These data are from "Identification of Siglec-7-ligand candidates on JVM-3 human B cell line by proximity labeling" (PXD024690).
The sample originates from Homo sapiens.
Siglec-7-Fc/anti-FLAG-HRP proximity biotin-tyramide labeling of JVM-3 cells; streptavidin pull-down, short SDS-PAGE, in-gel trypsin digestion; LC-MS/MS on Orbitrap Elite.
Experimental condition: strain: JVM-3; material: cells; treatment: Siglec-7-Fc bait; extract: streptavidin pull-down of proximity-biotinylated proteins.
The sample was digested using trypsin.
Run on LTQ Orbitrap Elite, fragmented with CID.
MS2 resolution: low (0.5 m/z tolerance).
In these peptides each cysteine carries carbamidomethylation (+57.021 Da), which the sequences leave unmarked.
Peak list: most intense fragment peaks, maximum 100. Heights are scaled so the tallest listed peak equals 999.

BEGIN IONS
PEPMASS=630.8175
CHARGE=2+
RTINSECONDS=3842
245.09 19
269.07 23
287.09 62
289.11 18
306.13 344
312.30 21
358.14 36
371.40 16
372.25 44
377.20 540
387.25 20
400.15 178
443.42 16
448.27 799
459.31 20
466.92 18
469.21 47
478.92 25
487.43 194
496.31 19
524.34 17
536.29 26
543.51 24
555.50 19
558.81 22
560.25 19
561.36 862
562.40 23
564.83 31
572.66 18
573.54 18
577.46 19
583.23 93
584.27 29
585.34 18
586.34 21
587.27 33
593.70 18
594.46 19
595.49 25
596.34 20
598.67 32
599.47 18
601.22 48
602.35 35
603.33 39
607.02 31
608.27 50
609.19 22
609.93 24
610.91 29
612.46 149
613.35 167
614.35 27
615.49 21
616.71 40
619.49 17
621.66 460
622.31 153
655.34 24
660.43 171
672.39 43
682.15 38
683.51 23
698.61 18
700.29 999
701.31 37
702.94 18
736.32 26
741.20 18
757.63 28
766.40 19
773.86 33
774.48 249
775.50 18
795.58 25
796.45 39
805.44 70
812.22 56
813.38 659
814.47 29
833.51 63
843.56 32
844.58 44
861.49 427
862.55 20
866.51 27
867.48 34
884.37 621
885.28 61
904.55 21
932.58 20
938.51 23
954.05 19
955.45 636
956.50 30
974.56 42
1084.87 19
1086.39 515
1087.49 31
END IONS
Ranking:
- (fo)-EELSNVLAAMR: 0.90
Monoisotopic mass: 1259.6180 Da | Precursor error: +1.9 ppm | Share of listed intensity explained: 78% | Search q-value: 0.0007 | Species: Homo sapiens
Peak annotations: 269.07: b2-H2O; 287.09: b2; 306.13: y2; 372.25: a3; 377.20: y3; 400.15: b3; 448.27: y4; 459.31: a4; 469.21: b4-H2O; 561.36: y5; 562.40: y5 iso1; 583.23: b5-H2O; 601.22: b5; 621.66: precursor-H2O 2+; 660.43: y6; 700.29: b6; 701.31: b6 iso1; 774.48: y7; 775.50: y7 iso1; 796.45: b7-NH3; 813.38: b7; 814.47: b7 iso1; 861.49: y8; 862.55: y8 iso1; 866.51: b8-H2O; 867.48: b8-NH3; 884.37: b8; 885.28: b8 iso1; 938.51: b9-NH3; 955.45: b9; 974.56: y9; 1086.39: b10; 1087.49: b10 iso1